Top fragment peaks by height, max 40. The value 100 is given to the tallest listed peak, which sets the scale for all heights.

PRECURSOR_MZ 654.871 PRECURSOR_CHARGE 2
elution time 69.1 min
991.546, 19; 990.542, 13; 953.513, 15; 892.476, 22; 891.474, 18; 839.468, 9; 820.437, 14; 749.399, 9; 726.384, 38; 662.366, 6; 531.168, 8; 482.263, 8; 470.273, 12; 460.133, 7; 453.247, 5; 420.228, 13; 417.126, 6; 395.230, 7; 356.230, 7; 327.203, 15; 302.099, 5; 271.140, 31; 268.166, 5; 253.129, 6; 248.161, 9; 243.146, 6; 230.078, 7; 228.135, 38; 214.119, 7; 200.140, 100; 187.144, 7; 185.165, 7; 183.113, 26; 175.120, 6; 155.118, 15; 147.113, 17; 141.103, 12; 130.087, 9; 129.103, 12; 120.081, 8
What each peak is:
immonium F	120.081
y1-H2O	129.103
y1-NH3	130.087
y1	147.113
y2	248.161
b2	356.230
y3	395.230
b3-NH3	453.247
b3	470.273
y4	482.263
y6	726.384
y7	839.468
y8	953.513
Leading candidate: LK[GG]NLPFSFTK - very high, 99%
Formula: C62H97N15O16
Monoisotopic mass: 1307.7238 Da
Intensity explained: 27%
Bonds covered: 7 of 9
Stretches of unproven order: L1-K2, P5-F6

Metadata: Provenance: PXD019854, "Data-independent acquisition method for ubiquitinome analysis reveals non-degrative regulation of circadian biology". Biological source: Homo sapiens. Sample details: strain: U2OS; material: cells; treatment: MG132 (proteasome inhibitor); dose: 10 µM; time: 4 h; medium: DMEM with 10% fetal bovine serum; extract: diGly (K-ε-GG) antibody enrichment; fraction: pool P2. Digestion protease: trypsin. Instrument used: Q Exactive. Fragmentation used: HCD.